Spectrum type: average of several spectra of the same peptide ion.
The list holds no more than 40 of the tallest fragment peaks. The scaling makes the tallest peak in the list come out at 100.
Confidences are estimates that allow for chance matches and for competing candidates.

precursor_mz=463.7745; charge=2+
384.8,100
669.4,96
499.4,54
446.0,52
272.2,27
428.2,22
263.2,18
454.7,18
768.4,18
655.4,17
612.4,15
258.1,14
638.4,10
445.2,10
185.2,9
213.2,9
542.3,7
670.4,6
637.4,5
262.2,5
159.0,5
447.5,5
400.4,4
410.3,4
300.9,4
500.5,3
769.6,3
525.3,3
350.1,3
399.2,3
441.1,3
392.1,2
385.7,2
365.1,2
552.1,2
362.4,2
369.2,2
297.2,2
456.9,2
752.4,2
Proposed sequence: SAVGINLPR
Posterior probability: 99%
Share of listed intensity explained: 76%; Bonds covered: 7 of 8; Protein: Protein ten1 (ten1, P0C5Y7); Location: 82-90; Organism: Schizosaccharomyces pombe
Peaks accounted for: {"b2": 159.0, "b3": 258.1, "y2": 272.2, "b4-H2O": 297.2, "y7++": 384.8, "b5-H2O": 410.3, "b5": 428.2, "precursor-H2O++": 454.7, "y4": 499.4, "y4 isotope": 500.5, "b6-NH3": 525.3, "b6": 542.3, "y5": 612.4, "b7-H2O": 637.4, "b7-NH3": 638.4, "b7": 655.4, "y6": 669.4, "y6 isotope": 670.4, "b8": 752.4, "y7": 768.4, "y7 isotope": 769.6}

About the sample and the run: The sample originates from Schizosaccharomyces pombe. Acquired with CID fragmentation. Fragments were measured at unit resolution, so match them within 0.5 m/z.